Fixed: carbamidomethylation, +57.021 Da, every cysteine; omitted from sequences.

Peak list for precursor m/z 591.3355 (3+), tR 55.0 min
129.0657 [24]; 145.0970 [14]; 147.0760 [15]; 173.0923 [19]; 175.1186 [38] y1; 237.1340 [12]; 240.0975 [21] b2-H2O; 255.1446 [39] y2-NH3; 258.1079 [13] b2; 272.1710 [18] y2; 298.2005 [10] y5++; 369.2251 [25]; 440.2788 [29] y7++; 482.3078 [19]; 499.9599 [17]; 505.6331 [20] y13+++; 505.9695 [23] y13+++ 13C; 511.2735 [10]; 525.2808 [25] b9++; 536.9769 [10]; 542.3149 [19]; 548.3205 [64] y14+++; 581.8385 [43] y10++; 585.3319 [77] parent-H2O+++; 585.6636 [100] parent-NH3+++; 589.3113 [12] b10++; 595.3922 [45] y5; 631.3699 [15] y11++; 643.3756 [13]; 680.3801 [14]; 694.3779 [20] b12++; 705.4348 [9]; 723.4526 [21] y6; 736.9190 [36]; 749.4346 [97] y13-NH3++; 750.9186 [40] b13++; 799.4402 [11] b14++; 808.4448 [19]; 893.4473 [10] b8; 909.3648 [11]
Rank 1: EQPRVPGERQPLLPR [99%]
Mods: none; Monoisotopic mass: 1770.9853 Da; Share of listed intensity explained: 73%; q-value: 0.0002; Taxon: Homo sapiens; Neutral mass: 1770.985 Da

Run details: Sampled organism(s): Homo sapiens. The sample: strain: HEK 293 Jump In T-REx; material: cells; genotype: overexpression of strep-HA-tagged SLC15A3; treatment: doxycycline induction; dose: 1 µg/mL doxycycline; time: 24 h induction; medium: high-glucose DMEM with 10% FBS; extract: StrepTactin affinity purification. Enzyme used for proteolysis: trypsin. For these measurements the instrument was Q Exactive and fragmentation was done by HCD.